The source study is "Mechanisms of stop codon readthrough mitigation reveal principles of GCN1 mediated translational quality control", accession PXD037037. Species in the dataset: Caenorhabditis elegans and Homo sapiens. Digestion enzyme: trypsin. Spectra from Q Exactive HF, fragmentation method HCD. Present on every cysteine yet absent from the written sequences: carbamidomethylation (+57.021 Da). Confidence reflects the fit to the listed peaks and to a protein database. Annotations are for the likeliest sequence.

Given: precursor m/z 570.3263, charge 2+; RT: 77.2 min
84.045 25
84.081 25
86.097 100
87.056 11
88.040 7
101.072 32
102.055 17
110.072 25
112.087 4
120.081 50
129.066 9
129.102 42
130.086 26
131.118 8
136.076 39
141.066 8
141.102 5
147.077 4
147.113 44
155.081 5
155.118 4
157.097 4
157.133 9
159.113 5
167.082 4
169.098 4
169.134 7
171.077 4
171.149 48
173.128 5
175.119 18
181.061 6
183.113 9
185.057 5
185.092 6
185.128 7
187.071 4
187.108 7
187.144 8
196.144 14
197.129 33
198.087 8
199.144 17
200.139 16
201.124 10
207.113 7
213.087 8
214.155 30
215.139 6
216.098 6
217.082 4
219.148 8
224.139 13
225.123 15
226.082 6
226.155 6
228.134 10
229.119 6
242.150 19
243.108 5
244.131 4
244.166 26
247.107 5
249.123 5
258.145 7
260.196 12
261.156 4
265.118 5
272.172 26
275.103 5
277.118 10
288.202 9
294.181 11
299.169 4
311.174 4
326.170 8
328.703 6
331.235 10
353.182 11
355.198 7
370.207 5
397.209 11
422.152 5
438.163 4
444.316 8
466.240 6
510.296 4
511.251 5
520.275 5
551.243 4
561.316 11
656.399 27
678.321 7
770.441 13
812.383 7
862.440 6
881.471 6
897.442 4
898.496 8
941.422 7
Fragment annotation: [(147.113, "y1+ +K"), (260.196, "y2+ +L"), (331.235, "y3+ +A"), (444.316, "y4+ +L"), (656.399, "y6+ +PD"), (328.703, "y6++"), (770.441, "y7+ +N"), (898.496, "y8+ +Q"), (242.150, "b2+ +QL"), (370.207, "b3+ +Q"), (129.102, "y1-H2O+"), (130.086, "y1-NH3+"), (881.471, "y8-NH3+"), (224.139, "b2-H2O+"), (225.123, "b2-NH3+"), (353.182, "b3-NH3+"), (466.240, "b4-H2O+"), (678.321, "b6-H2O+"), (862.440, "b8-H2O+"), (101.072, "a1+"), (214.155, "a2+"), (561.316, "precursor-H2O++"), (326.170, "PDL internal"), (397.209, "PDLA internal"), (510.296, "PDLAL internal"), (84.045, "imm Q-NH3"), (84.081, "imm K-NH3"), (86.097, "imm L/I"), (87.056, "imm N"), (88.040, "imm D")]
Peptide matches:
1. QLQNPDLALK, high
Theoretical neutral mass: 1138.6346 Da; Share of listed intensity explained: 44%; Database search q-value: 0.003; From protein: Probable clathrin heavy chain 1 (chc-1, P34574); Position in protein: 339-348; Order taken from the database: Q1-L2, P5-D6